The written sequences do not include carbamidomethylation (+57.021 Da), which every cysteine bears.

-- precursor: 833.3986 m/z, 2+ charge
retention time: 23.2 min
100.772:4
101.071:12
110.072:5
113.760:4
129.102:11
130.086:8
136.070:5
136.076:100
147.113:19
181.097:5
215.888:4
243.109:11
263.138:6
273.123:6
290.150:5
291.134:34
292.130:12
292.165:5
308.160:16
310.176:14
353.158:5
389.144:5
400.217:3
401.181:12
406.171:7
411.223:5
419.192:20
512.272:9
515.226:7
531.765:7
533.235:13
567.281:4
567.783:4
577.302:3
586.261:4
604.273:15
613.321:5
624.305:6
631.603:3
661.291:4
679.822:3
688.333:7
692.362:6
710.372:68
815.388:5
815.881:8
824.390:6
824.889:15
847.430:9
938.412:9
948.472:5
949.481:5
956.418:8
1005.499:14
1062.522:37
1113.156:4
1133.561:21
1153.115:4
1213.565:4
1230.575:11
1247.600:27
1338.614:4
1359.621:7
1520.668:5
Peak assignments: 147.11 is y1 +K, 310.18 is y2 +Y, 411.22 is y3 +T, 512.27 is y4 +T, 613.32 is y5 +T, 710.37 is y6 +P, 847.43 is y7 +H, 948.47 is y8 +T, 1005.50 is y9 +G, 1062.52 is y10 +G, 531.77 is y10²⁺, 1133.56 is y11 +A, 567.28 is y11²⁺, 1247.60 is y12 +N, 624.31 is y12²⁺, 688.33 is y13²⁺ +Q, 291.13 is b2 +[Formyl]-VY, 419.19 is b3 +Q, 533.24 is b4 +N, 604.27 is b5 +A, 661.29 is b6 +G, 956.42 is b9 +GTH, 129.10 is y1-H2O, 130.09 is y1-NH3, 292.17 is y2-H2O, 692.36 is y6-H2O, 1230.58 is y12-NH3, 679.82 is y13-NH3²⁺, 273.12 is b2-H2O, 401.18 is b3-H2O, 515.23 is b4-H2O, 586.26 is b5-H2O, 938.41 is b9-H2O, 1338.61 is b13-H2O, 263.14 is a2, 824.39 is parent-H2O²⁺, 824.89 is parent-NH3²⁺, 243.11 is int(QN), 292.13 is int(YQ), 353.16 is int(GGTH), 406.17 is int(YQN), 101.07 is Q immonium, 110.07 is H immonium, 136.08 is Y immonium, 567.78 is y11²⁺ iso1, 949.48 is y8 iso1
Potential peptides: {"[Formyl]-VYQNAGGTHPTTTYK": "leaning"}
Neutral mass: 1664.783 Da

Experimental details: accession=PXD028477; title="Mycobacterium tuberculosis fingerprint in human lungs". The study covers Homo sapiens and Mycobacterium tuberculosis H37Rv. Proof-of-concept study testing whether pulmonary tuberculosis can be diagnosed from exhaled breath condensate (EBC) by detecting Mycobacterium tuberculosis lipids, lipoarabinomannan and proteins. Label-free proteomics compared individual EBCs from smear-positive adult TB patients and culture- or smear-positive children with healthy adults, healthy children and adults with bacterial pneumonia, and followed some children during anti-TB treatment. Experimental condition: material: exhaled breath condensate; extract: total protein, trypsin digest. The digestion used trypsin. Recorded on Q Exactive HF-X.